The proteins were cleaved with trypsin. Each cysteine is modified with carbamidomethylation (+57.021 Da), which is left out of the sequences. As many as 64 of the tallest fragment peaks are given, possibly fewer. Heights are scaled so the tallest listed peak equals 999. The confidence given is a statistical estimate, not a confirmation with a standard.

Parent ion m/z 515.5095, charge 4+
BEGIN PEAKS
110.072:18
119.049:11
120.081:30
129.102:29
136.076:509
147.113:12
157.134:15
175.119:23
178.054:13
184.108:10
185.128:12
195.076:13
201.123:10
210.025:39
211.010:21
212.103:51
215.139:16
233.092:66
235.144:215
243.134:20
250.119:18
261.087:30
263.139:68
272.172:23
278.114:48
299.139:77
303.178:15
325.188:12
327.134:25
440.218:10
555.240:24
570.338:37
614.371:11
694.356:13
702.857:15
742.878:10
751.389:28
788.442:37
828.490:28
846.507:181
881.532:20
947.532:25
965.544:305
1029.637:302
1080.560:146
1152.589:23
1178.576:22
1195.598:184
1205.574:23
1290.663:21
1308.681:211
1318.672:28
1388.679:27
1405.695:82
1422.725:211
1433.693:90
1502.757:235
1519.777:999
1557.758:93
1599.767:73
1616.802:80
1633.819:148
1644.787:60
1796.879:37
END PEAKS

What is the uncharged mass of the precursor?
Multiplying (m/z − 1.00728) by 4 gives a neutral mass of 2058.009 Da.

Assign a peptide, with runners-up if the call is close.
1. VYYNPNIDDHTLWRPR, probability 99%

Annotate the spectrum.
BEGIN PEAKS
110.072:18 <imm. H>
119.049:11 <none>
120.081:30 <none>
129.102:29 <none>
136.076:509 <imm. Y>
147.113:12 <none>
157.134:15 <none>
175.119:23 <y1>
178.054:13 <none>
184.108:10 <int. NP-28>
185.128:12 <none>
195.076:13 <none>
201.123:10 <none>
210.025:39 <none>
211.010:21 <none>
212.103:51 <int. NP>
215.139:16 <int. TL>
233.092:66 <none>
235.144:215 <a2>
243.134:20 <none>
250.119:18 <int. YN-28>
261.087:30 <none>
263.139:68 <b2>
272.172:23 <y2>
278.114:48 <int. YN>
299.139:77 <int. YY-28>
303.178:15 <none>
325.188:12 <int. PNI>
327.134:25 <int. YY>
440.218:10 <int. PNID>
555.240:24 <int. PNIDD>
570.338:37 <none>
614.371:11 <none>
694.356:13 <none>
702.857:15 <y11-18(2+)>
742.878:10 <none>
751.389:28 <y12-18(2+)>
788.442:37 <none>
828.490:28 <y6>
846.507:181 <none>
881.532:20 <none>
947.532:25 <y7-18>
965.544:305 <y7>
1029.637:302 <none>
1080.560:146 <y8>
1152.589:23 <none>
1178.576:22 <y9-17>
1195.598:184 <y9>
1205.574:23 <none>
1290.663:21 <y10-18>
1308.681:211 <y10>
1318.672:28 <none>
1388.679:27 <none>
1405.695:82 <y11-17>
1422.725:211 <y11>
1433.693:90 <none>
1502.757:235 <y12-17>
1519.777:999 <y12>
1557.758:93 <none>
1599.767:73 <none>
1616.802:80 <y13-17>
1633.819:148 <y13>
1644.787:60 <none>
1796.879:37 <y14>
END PEAKS